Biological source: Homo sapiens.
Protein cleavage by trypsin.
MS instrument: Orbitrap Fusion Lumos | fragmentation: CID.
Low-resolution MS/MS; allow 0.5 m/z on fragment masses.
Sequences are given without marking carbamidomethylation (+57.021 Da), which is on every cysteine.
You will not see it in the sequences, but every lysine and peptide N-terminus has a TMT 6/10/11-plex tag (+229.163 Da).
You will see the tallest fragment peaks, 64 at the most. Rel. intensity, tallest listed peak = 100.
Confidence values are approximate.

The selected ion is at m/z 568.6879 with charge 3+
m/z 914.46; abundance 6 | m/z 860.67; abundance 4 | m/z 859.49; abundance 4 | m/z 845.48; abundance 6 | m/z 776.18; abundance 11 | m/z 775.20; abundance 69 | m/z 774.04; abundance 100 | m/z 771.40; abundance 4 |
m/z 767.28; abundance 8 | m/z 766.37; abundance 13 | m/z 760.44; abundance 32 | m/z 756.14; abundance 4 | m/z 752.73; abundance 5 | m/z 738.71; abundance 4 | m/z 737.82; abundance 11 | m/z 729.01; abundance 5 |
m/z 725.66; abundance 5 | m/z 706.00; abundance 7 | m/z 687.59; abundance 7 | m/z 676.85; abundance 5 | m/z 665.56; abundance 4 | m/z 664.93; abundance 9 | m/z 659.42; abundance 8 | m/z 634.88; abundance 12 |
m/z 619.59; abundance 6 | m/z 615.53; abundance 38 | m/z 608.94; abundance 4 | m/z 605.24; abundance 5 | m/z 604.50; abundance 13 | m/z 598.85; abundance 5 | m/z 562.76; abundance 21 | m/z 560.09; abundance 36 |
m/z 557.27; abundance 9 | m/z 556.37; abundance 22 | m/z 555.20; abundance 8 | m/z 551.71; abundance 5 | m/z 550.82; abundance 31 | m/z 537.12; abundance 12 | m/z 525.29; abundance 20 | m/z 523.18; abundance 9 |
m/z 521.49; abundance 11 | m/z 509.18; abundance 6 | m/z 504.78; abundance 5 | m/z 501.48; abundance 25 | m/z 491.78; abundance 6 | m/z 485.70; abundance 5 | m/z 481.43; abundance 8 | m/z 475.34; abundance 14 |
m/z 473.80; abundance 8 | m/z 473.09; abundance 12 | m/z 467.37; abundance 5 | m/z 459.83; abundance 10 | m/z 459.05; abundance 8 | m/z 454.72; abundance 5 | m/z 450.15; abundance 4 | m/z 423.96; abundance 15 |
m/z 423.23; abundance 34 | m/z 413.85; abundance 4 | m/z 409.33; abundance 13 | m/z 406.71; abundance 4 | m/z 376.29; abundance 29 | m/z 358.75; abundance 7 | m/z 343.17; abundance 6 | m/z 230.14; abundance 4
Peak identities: 376.29 -> y1 | 423.23 -> b3^2 | 473.09 -> b4^2 | 475.34 -> y2 | 501.48 -> b5^2 | 550.82 -> b6^2 | 562.76 -> p-H2O^3 | 604.50 -> y3 | 615.53 -> b7^2 | 664.93 -> b8^2 | 760.44 -> y5 | 845.48 -> b3 | 859.49 -> y6
Potential peptides:
1) KEEVGVEVK [confident, 99%]
Modifications: only the fixed ones | Elemental formula: C68[13C]12H137N14[15N]3O22 | Cleavages seen: 6 of 8 | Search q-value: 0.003 | From protein: F-box only protein 21 (FBXO21, O94952) | Location: 483-491 | Organism: Homo sapiens